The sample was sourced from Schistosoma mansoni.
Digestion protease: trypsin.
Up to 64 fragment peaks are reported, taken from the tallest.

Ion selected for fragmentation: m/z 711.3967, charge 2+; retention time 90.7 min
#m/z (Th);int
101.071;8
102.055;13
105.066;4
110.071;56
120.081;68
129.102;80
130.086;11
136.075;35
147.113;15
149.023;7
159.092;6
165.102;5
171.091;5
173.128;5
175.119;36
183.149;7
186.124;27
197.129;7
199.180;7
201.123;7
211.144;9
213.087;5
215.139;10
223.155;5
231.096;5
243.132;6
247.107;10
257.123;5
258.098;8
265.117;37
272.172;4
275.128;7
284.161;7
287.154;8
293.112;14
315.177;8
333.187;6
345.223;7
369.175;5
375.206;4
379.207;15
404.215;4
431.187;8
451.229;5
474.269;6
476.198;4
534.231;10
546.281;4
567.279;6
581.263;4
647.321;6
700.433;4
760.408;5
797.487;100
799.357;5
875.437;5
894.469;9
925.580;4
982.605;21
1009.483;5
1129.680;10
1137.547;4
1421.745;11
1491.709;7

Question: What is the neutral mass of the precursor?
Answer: Using (m/z − 1.00728) × 2, the mass is 1420.779 Da.

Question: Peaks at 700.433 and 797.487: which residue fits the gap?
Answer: The gap comes to 97.054. The residue that fits is proline (P), residue mass 97.053.

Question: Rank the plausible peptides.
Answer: EYFGKPLIEAVR (prob. 90%)

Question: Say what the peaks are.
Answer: 797.487 [y7] | 120.081 [F immonium] | 265.117 [a2] | 175.119 [y1] | 136.075 [Y immonium] | 186.124 [internal-GK] | 982.605 [y9] | 293.112 [b2] | 102.055 [a1] | 1129.680 [y10] | 215.139 [internal-IE-CO] | 211.144 [internal-PL] | 183.149 [internal-PL-CO] | 345.223 [y3] | 474.269 [y4] | 243.132 [internal-IE] | 700.433 [y6] | 925.580 [y8]